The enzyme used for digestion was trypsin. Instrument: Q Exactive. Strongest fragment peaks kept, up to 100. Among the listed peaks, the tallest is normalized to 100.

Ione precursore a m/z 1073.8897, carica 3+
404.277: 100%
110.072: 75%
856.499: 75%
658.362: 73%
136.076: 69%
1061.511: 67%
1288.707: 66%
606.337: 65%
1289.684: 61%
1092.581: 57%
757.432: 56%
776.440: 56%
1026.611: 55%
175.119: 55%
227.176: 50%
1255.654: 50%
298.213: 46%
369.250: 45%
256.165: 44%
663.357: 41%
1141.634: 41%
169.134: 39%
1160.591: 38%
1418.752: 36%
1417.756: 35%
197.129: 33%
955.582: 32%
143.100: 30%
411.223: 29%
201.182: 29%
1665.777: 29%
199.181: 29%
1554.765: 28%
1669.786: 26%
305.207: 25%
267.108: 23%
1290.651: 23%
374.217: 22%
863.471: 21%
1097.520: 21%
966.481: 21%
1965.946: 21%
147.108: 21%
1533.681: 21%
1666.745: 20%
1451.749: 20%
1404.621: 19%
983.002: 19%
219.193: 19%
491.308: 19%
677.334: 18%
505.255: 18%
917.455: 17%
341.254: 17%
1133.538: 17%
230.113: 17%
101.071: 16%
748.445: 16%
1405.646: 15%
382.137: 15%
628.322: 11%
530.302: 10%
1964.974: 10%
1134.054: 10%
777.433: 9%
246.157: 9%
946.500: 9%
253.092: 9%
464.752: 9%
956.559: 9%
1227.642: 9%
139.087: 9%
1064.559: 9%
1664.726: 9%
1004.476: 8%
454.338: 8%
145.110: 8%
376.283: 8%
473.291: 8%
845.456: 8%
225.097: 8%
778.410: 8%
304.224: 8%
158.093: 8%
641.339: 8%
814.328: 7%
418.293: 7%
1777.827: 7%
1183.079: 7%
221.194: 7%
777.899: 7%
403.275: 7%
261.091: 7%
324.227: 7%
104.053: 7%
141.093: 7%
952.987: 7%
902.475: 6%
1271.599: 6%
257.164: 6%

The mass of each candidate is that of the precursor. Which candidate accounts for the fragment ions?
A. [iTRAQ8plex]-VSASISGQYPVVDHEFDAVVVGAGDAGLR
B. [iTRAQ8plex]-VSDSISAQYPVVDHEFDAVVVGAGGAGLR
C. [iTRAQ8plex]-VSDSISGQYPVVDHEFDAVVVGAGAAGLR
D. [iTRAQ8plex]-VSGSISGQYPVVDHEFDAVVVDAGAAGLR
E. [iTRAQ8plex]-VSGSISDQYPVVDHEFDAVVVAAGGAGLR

Option B, [iTRAQ8plex]-VSDSISAQYPVVDHEFDAVVVGAGGAGLR. Matched b and y fragment ions: 3 for A, 22 for B, 4 for C, 5 for D and 6 for E.

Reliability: secure, 99%
Explained peaks:
175.119	y1
473.291	y5
530.302	y6
658.362	y8
757.432	y9
856.499	y10
955.582	y11
1026.611	y12
1141.634	y13
1288.707	y14
1417.756	y15
777.899	y16(2+)
983.002	y20(2+)
1064.559	y21(2+)
404.277	b1
491.308	b2
606.337	b3
1092.581	b8
1255.654	b9
1451.749	b11
966.481	b15(2+)
1097.520	b17(2+)
158.093	y1-NH3
641.339	y8-NH3
946.500	b7-H2O
376.283	a1
1227.642	a9
169.134	internal-PV-CO
197.129	internal-PV
225.097	internal-DH-CO
253.092	internal-DH
256.165	internal-VVG
267.108	internal-HE
298.213	internal-VVV
369.250	internal-AVVV
382.137	internal-DHE
411.223	internal-PVVD
101.071	imm(Q)
110.072	imm(H)
136.076	imm(Y)
1418.752	y15 iso1